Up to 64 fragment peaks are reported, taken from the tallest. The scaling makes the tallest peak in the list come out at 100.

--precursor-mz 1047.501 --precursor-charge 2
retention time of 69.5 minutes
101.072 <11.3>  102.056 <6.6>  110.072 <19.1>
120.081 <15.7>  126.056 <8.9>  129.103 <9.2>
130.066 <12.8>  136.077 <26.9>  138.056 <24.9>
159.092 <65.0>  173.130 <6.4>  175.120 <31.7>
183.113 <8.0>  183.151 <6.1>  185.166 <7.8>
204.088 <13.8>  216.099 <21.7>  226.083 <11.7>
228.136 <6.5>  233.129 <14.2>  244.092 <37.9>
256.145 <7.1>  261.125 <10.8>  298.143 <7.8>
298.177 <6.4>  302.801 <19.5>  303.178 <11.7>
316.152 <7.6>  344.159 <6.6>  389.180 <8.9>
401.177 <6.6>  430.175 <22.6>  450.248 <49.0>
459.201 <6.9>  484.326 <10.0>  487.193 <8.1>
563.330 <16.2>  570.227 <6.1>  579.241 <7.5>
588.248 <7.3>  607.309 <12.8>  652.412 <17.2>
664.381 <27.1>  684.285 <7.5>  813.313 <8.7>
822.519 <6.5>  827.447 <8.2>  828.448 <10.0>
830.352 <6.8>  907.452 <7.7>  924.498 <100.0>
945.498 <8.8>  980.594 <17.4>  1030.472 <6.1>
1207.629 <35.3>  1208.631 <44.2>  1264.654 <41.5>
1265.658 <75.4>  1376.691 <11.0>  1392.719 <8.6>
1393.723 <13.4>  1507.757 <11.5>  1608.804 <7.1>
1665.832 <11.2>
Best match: NEWGTNQGPWPYTIFQR (99%)
Mods: none | Chemical formula: C97H132N26O27 | Theoretical neutral mass: 2092.9755 Da | Share of listed intensity explained: 63% | Neutral mass: 2092.987 Da | Residues the ladder does not order: N1-E2, P9-W10
What each peak is:
- 101.07: imm Q
- 102.06: imm E
- 120.08: imm F
- 136.08: imm Y
- 159.09: imm W
- 175.12: y1
- 216.10: a2
- 226.08: b2-H2O
- 233.13: internal-PY-CO
- 244.09: b2
- 261.13: internal-PY
- 303.18: y2
- 344.16: internal-TNQ
- 401.18: internal-GTNQ
- 430.18: b3
- 450.25: y3
- 459.20: a4
- 487.19: b4
- 563.33: y4
- 570.23: b5-H2O
- 588.25: b5
- 664.38: y5
- 684.29: b6-H2O
- 813.31: b7-NH3
- 827.45: y6
- 830.35: b7
- 924.50: y7
- 1207.63: y9
- 1208.63: y9 isotope
- 1264.65: y10
- 1392.72: y11
- 1393.72: y11 isotope

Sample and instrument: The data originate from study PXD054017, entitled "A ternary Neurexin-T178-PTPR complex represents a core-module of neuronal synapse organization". Organisms in this study: Mus musculus and Rattus norvegicus. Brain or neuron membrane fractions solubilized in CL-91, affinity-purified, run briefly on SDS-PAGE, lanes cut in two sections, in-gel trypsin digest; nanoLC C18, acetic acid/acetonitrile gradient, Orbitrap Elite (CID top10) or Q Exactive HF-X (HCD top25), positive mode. The enzyme used for digestion was trypsin. How were the ions fragmented? By HCD.